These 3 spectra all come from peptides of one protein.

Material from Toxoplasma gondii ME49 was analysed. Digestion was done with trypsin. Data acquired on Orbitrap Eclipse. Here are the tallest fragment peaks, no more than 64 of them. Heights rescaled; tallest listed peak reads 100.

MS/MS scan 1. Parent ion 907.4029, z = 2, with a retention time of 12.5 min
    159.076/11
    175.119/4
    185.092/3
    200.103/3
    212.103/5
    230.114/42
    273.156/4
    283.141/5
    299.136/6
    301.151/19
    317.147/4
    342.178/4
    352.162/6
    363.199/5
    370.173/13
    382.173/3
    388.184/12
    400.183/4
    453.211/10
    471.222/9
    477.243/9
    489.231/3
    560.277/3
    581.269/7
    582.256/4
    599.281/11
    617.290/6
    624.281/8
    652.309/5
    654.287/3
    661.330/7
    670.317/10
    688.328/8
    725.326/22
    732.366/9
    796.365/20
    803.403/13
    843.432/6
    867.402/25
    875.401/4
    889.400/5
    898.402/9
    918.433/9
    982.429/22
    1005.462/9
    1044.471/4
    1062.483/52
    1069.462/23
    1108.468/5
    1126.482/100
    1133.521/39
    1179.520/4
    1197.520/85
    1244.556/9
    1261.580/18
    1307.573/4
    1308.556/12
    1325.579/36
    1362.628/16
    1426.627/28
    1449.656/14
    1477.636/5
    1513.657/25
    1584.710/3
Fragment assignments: b2+ at 159.076 | y1+ at 175.119 | int(QA) at 200.103 | b3-H2O+ at 212.103 | b3+ at 230.114 | a4+ at 273.156 | b4-H2O+ at 283.141 | int(STQ-H2O) at 299.136 | b4+ at 301.151 | int(STQ) at 317.147 | y3+ at 363.199 | b5-H2O+ at 370.173 | b5+ at 388.184 | b6-H2O+ at 471.222 | y4+ at 477.243 | b6+ at 489.231 | y5-CH4SO+ at 560.277 | b7-H2O+ at 599.281 | b7+ at 617.290 | y5+ at 624.281 | y13-H2O++ at 654.287 | y6-CH4SO+ at 661.330 | b8-H2O+ at 670.317 | b8+ at 688.328 | y6+ at 725.326 | y7-CH4SO+ at 732.366 | y7+ at 796.365 | y8-CH4SO+ at 803.403 | y8+ at 867.402 | precursor-CH4SO++ at 875.401 | precursor-H2O++ at 898.402 | y9-CH4SO+ at 918.433 | y9+ at 982.429 | y10-CH4SO+ at 1005.462 | y11-CH4SO+ at 1062.483 | y10+ at 1069.462 | y11-H2O+ at 1108.468 | y11+ at 1126.482 | y12-CH4SO+ at 1133.521 | y12-H2O+ at 1179.520 | y12+ at 1197.520 | y13-CH4SO+ at 1261.580 | y13-H2O+ at 1307.573 | y13-NH3+ at 1308.556 | y13+ at 1325.579 | y14-CH4SO+ at 1362.628 | y14+ at 1426.627 | y15-CH4SO+ at 1449.656 | y15+ at 1513.657 | y16+ at 1584.710
Possible peptides: {"TGAASTQAGSDAATM[+15.9949]NSTR": "99%"}

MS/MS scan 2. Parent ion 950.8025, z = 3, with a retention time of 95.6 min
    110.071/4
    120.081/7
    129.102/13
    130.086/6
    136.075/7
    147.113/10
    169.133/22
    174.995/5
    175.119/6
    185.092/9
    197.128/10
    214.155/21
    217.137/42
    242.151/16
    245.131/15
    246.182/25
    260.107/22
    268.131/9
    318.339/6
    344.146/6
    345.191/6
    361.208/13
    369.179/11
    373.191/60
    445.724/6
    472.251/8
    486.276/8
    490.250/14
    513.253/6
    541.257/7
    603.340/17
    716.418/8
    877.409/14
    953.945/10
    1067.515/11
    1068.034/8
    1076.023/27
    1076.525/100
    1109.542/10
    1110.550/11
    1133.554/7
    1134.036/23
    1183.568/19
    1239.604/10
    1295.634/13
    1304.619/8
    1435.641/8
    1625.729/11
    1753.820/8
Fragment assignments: y1-H2O+ at 129.102 | y1-NH3+ at 130.086 | immonium Y at 136.075 | y1+ at 147.113 | int(PS) at 185.092 | int(QI-CO) at 214.155 | a2+ at 217.137 | int(QI) at 242.151 | b2+ at 245.131 | y2+ at 246.182 | int(MQ) at 260.107 | int(DDL) at 344.146 | a3+ at 345.191 | y3+ at 361.208 | b3+ at 373.191 | b4+ at 486.276 | y4+ at 490.250 | y5+ at 603.340 | y6+ at 716.418 | y18-NH3++ at 1067.515 | y18++ at 1076.023 | y9+ at 1109.542 | y9+ iso1 at 1110.550 | y19++ at 1133.554 | y21++ at 1239.604
Possible peptides: {"IMQIVDPSTLKEQEEYDDLLEDVK": "99%"}

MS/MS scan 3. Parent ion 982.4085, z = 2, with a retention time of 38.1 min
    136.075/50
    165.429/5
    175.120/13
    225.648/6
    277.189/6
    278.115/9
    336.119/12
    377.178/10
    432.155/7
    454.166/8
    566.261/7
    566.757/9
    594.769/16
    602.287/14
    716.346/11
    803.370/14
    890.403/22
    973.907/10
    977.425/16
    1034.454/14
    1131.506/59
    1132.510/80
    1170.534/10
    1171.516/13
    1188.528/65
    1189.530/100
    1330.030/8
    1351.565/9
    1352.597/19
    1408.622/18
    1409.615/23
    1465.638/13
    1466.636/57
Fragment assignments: immonium Y at 136.075 | y1+ at 175.120 | int(YGG) at 278.115 | b3+ at 336.119 | y3+ at 377.178 | y12++ at 566.261 | y13++ at 594.769 | y5+ at 602.287 | y7+ at 716.346 | y8+ at 803.370 | y9+ at 890.403 | precursor-NH3++ at 973.907 | y10+ at 977.425 | y11+ at 1034.454 | y12+ at 1131.506 | y12+ iso1 at 1132.510 | y13-H2O+ at 1170.534 | y13-NH3+ at 1171.516 | y13+ at 1188.528 | y15+ at 1408.622 | y15+ iso1 at 1409.615 | y16+ at 1465.638
Possible peptides: {"GDYYGGYGPGSSSGGPQSDR": "99%"}

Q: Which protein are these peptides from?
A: Splicing factor U2AF family SnRNP auxilary factor large subunit, RRM domain-containing protein (TGME49_319850, A0A125YLN8).

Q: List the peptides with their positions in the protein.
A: GDYYGGYGPGSSSGGPQSDR (53-72), TGAASTQAGSDAATMNSTR (246-264), IMQIVDPSTLKEQEEYDDLLEDVK (396-419).

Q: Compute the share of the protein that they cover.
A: Together they cover 63 out of 495 residues (13%).